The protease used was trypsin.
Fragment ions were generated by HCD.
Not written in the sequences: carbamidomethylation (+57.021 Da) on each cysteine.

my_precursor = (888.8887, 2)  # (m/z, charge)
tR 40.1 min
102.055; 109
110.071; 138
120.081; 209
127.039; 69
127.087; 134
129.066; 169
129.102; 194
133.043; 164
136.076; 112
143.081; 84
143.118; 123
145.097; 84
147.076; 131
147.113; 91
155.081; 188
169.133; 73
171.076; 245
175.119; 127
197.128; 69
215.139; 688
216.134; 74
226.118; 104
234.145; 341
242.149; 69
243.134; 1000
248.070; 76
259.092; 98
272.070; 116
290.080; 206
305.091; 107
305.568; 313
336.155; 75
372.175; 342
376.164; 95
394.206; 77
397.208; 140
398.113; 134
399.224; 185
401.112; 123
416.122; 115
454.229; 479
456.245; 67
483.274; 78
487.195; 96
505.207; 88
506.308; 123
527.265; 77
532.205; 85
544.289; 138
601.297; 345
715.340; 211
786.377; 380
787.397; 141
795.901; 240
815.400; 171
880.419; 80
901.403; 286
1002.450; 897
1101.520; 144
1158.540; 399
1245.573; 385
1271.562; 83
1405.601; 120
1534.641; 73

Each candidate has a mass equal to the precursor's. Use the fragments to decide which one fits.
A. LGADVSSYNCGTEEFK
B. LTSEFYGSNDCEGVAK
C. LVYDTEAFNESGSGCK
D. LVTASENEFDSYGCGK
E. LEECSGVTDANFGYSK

E = LEECSGVTDANFGYSK.

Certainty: 0.99
Ions assigned: 102.055 imm. E, 120.081 imm. F, 129.102 y1-H2O, 133.043 imm. C(cam), 136.076 imm. Y, 147.113 y1, 215.139 a2, 216.134 y2-H2O, 234.145 y2, 243.134 b2, 248.070 int(CS), 259.092 int(EE), 272.070 int(EC-H2O), 290.080 int(EC), 305.091 int(CSG), 372.175 b3, 397.208 y3, 454.229 y4, 532.205 b4, 601.297 y5, 715.340 y6, 786.377 y7, 901.403 y8, 1002.450 y9, 1101.520 y10, 1158.540 y11, 1245.573 y12, 1405.601 y13, 1534.641 y14